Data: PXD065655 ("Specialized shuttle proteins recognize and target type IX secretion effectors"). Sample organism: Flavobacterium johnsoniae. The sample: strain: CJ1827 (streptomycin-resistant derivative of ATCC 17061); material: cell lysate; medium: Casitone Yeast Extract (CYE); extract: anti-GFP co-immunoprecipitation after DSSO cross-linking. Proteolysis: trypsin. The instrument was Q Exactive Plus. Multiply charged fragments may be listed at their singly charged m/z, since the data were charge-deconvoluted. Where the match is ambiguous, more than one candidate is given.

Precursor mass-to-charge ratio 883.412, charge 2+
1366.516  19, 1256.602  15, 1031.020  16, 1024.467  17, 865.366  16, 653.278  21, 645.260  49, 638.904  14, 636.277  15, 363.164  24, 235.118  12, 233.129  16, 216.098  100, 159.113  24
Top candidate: TNFFSQQFLDNYNK, 0.90
PTMs: none
Calculated monoisotopic mass: 1764.8107 Da
Bond coverage: 4 of 13
Precursor neutral mass: 1764.809 Da
Peak identities: 216.098 [b2] | 363.164 [b3] | 653.278 [y5] | 1024.467 [y8-17] | 1256.602 [y10]